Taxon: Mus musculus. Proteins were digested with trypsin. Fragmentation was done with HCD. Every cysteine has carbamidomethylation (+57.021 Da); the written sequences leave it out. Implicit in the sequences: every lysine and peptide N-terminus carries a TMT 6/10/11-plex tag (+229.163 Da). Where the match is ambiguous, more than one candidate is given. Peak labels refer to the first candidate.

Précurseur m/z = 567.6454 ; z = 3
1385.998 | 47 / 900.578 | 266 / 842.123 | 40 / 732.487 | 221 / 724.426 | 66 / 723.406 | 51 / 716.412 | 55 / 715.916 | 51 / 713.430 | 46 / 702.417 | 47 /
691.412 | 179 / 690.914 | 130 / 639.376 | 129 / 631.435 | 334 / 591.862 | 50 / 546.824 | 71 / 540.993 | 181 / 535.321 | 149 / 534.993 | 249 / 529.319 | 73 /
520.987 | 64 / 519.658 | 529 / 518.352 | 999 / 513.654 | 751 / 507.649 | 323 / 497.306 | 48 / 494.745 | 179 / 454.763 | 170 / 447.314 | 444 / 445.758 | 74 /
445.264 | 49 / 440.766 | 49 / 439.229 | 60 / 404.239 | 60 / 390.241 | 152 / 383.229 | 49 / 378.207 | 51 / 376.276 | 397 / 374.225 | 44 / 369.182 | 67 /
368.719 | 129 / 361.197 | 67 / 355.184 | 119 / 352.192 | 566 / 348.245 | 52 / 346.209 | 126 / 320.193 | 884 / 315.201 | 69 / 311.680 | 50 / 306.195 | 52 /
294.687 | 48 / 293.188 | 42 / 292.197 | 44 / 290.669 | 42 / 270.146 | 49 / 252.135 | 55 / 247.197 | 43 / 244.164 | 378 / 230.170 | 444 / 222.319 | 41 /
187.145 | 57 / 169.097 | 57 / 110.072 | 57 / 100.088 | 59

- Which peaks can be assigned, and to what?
  376.276 -> y1 +K | 447.314 -> y2 +A | 518.352 -> y3 +A | 631.435 -> y4 +I | 732.487 -> y5 +T | 900.578 -> y7 +PA | 244.164 -> b2^2+ +TR | 352.192 -> b4-H3PO4^2+ | 252.135 -> internal PAT-H2O | 270.146 -> internal PAT | 383.229 -> internal PATI | 230.170 -> tag ion

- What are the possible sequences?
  {"TRM[Oxidation]S[Phospho]PATIAAK": "98%"}